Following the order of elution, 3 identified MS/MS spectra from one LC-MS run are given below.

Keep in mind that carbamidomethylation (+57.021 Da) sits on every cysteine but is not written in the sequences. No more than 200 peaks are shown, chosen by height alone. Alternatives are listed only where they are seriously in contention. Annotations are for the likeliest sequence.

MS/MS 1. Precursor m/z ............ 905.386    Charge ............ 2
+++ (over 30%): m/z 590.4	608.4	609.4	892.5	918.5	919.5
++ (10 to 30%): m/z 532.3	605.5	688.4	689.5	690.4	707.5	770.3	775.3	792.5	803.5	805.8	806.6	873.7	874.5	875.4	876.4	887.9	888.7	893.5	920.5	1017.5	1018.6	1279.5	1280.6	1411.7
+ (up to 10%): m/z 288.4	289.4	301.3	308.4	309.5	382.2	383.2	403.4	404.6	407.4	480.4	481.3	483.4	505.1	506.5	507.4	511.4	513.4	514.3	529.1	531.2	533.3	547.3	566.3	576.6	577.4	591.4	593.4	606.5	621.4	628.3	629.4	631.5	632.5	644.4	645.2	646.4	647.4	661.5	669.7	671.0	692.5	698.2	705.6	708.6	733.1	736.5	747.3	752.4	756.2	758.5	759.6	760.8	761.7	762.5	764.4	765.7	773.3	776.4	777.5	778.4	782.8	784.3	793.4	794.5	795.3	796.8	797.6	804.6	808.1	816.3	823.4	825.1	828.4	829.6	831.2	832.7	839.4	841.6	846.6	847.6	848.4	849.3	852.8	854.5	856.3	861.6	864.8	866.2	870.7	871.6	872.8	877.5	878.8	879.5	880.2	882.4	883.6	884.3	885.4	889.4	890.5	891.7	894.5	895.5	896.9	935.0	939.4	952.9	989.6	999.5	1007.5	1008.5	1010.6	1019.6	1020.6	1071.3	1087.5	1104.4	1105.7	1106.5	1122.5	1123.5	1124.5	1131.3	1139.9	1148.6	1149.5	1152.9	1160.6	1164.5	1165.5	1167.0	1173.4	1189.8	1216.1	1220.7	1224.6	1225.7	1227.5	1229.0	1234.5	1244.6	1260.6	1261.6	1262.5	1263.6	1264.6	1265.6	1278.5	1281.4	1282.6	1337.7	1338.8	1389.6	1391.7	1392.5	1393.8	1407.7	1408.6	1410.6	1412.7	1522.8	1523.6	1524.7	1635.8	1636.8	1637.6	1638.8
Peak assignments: y3 +DLR at 403.4; y4 +E at 532.3; y6 +GV at 688.4; y7 +D at 803.5; y8 +N[+0.9840] at 918.5; y9 +V at 1017.5; y10 +M[+15.9949] at 1164.5; y11 +D at 1279.5; y12 +M at 1410.6; y13^2 +Q at 770.3; y14^2 +A at 805.8; b5 at 531.2; b8 +DM[+15.9949]V at 892.5; b9 +N[+0.9840] at 1007.5; b10 +D at 1122.5; b12 +GV at 1278.5; b14 +ED at 1522.8; b15 +L at 1635.8; y9-H2O at 999.5; b6-H2O at 628.3; b7-H2O at 775.3; b8-H2O at 874.5; b10-H2O at 1104.4; b12-H2O at 1260.6; b13-H2O at 1389.6; y7 iso1 at 804.6; b8 iso1 at 893.5; y8 iso1 at 919.5; b9 iso1 at 1008.5; y9 iso1 at 1018.6; y10 iso1 at 1165.5; y11 iso1 at 1280.6; b14 iso1 at 1523.6
Call: EAAQMDM[+15.9949]VN[+0.9840]DGVEDLR, very likely, 85% or EAAQM[+15.9949]DMVN[+0.9840]DGVEDLR, long shot, 15%
These differ only in where the modification sits.
Modified residues: oxidation on M7 and deamidation on N9; Theoretical neutral mass: 1808.7557 Da; Share of listed intensity explained: 36%; Backbone bonds with an ion: 13 of 15

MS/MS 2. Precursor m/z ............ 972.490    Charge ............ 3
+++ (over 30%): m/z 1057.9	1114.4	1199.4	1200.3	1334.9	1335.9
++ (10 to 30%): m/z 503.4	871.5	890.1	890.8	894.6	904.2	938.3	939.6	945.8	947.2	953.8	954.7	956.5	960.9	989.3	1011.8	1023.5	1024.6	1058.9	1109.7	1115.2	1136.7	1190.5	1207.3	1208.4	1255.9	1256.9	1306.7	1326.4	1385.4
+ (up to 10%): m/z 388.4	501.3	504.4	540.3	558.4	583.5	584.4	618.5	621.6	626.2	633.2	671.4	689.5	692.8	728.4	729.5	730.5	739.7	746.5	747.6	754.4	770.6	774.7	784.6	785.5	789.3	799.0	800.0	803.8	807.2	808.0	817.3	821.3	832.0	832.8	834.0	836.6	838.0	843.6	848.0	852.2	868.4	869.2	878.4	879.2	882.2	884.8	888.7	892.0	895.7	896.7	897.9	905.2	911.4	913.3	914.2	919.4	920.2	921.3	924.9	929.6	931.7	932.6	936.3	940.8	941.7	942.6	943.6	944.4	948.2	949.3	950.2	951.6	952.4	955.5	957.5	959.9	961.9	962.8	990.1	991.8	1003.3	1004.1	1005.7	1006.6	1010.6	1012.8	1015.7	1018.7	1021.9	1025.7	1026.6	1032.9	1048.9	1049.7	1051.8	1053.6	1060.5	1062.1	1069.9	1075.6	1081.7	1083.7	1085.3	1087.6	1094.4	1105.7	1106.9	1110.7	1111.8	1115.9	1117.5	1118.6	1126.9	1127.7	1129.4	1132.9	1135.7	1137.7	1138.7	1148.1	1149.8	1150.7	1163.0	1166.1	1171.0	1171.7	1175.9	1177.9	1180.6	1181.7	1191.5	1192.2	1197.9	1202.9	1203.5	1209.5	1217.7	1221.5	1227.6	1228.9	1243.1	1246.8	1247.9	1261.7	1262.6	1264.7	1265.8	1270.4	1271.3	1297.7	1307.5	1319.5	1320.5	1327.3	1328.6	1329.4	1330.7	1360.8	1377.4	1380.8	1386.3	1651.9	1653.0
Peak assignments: y5 at 503.4; y8 +FED at 894.6; y9 +E at 1023.5; y10 +L at 1136.7; y11 +K at 1264.7; y11^2 at 633.2; y15^2 at 868.4; y16^2 +A at 904.2; y17^2 +V at 953.8; y18^2 +A at 989.3; y19^2 +H at 1057.9; y20^2 +I at 1114.4; y21^2 +L at 1171.0; y22^2 +G at 1199.4; y23^2 +I at 1255.9; y24^2 +T at 1306.7; y24^3 at 871.5; y25^2 +G at 1334.9; b9 at 939.6; b10 +A at 1010.6; b11 +V at 1109.7; b16 at 1651.9; b17^2 +K at 890.8; b18^2 +L at 947.2; b19^2 +E at 1011.8; b22^2 +FED at 1207.3; b26^2 at 1385.4; b7-H2O at 671.4; y5 iso1 at 504.4; y8 iso1 at 895.7; b11 iso1 at 1110.7; y10 iso1 at 1137.7; y11 iso1 at 1265.8
Call: SCGTIGLIHAVANNQDKLEFEDGSVLK, near certain, 99%
Modified residues: only the fixed ones; Theoretical neutral mass: 2914.4495 Da; Share of listed intensity explained: 39%; Backbone bonds with an ion: 17 of 26

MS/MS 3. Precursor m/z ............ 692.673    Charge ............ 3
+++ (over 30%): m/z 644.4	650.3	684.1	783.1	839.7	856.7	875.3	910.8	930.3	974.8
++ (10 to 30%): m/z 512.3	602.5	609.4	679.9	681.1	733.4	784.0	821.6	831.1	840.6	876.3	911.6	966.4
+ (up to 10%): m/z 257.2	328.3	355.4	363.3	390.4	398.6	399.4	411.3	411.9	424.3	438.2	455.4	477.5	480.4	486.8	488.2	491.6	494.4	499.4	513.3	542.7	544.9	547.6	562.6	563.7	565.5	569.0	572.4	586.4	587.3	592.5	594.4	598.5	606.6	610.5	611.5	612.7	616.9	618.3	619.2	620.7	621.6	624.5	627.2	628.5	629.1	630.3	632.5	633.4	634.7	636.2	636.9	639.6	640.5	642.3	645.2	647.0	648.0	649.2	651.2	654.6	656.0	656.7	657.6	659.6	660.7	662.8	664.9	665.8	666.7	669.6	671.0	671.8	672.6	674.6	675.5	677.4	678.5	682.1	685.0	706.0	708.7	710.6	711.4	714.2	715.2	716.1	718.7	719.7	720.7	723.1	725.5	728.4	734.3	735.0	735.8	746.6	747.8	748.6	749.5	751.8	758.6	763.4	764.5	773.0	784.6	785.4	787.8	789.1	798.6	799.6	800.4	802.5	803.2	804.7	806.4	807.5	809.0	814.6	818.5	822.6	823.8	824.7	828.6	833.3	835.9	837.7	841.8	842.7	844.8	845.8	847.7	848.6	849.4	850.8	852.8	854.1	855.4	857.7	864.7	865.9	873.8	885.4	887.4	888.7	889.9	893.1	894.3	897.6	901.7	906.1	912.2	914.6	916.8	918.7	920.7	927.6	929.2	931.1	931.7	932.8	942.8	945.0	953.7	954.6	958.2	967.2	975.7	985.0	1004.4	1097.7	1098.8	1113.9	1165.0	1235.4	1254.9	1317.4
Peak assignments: y5 at 609.4; y10^2 at 602.5; y11^2 +Y at 684.1; y12^2 +V at 733.4; y13^2 +V at 783.1; y14^2 +I at 839.7; y15^2 +A at 875.3; y16^2 +A at 910.8; y17^2 +Q at 974.8; b3 +GAQ at 257.2; b6 +AAI at 512.3; b7 +V at 611.5; b8 +V at 710.6; b13-H2O^2 at 650.3; b6 iso1 at 513.3; y5 iso1 at 610.5; b8 iso1 at 711.4
Call: GAQAAIVVYDITNEESFAR and a sodium ion in place of a proton (+21.982 Da), position not fixed by the fragments, very likely, 90%

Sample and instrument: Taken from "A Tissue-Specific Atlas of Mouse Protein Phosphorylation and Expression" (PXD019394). The specimen is from Mus musculus. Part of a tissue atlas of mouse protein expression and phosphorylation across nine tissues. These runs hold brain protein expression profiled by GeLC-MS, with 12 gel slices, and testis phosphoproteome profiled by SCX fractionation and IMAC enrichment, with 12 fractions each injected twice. Digested with trypsin. Acquisition details: instrument LTQ Orbitrap, fragmentation CID. Fragment m/z values are accurate only to about 0.5.